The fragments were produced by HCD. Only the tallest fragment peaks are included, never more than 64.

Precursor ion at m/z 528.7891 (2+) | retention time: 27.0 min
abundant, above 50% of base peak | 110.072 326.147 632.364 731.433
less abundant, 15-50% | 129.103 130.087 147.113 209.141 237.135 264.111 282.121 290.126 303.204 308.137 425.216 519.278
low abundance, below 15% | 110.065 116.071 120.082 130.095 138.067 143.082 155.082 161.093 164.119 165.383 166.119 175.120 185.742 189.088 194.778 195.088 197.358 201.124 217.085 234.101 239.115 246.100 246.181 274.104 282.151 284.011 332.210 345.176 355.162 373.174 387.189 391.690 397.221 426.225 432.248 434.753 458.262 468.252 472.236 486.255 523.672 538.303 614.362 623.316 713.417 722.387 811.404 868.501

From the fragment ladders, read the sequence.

The precursor ion at m/z 528.7891 carries charge 2+, so its neutral mass is 1055.564 Da.

Starting from water plus a proton (19.018), the y series reads from the C-terminus:
y1 147.113: +128.095 = K
y2 246.181: +99.068 = V
y3 303.204: +57.023 = G
y4 432.248: +129.044 = E
y5 519.278: +87.030 = S
y6 632.364: +113.086 = L/I
y7 731.433: +99.069 = V
y8 868.501: +137.068 = H
From the end of the y ladder to the whole peptide (MH+): 188.07 = a gap that may be G + M, or S + T (this step gives no order)

From a start of one proton (1.007), the b ions read from the N-terminal end:
b2 189.088: +188.081 = a gap that may be G + M, or S + T (this step gives no order)
b3 326.147: +137.059 = H
b4 425.216: +99.069 = V
b5 538.303: +113.087 = L/I
b(n) 811.404: +273.101 = a gap that may be C(+57.02) + L/I, or S + W (this step gives no order)
Last b ion to whole peptide (MH+, less water): 227.16 = a gap that may be A + R, or K + V (this step gives no order)

Together the steps give [188.081]HVLSEGVK, with each open stretch written as its mass. I and L are not distinguished.

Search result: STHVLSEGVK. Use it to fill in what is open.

188.081 = ST (calculated 188.080)
Whole peptide: calculated 1055.561 Da, measured 1055.564.

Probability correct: 0.99
Fragment matches: 110.072 is imm(H); 129.103 is y1-H2O+; 130.087 is y1-NH3+; 147.113 is y1+; 161.093 is a2+; 189.088 is b2+; 201.124 is internal-LS; 209.141 is internal-HV-CO; 237.135 is internal-HV; 239.115 is internal-TH; 246.181 is y2+; 274.104 is internal-SEG; 303.204 is y3+; 308.137 is b3-H2O+; 326.147 is b3+; 373.174 is internal-SEGV; 387.189 is internal-LSEG; 397.221 is a4+; 425.216 is b4+; 432.248 is y4+; 434.753 is y8++; 519.278 is y5+; 538.303 is b5+; 632.364 is y6+; 713.417 is y7-H2O+; 731.433 is y7+; 811.404 is b8+; 868.501 is y8+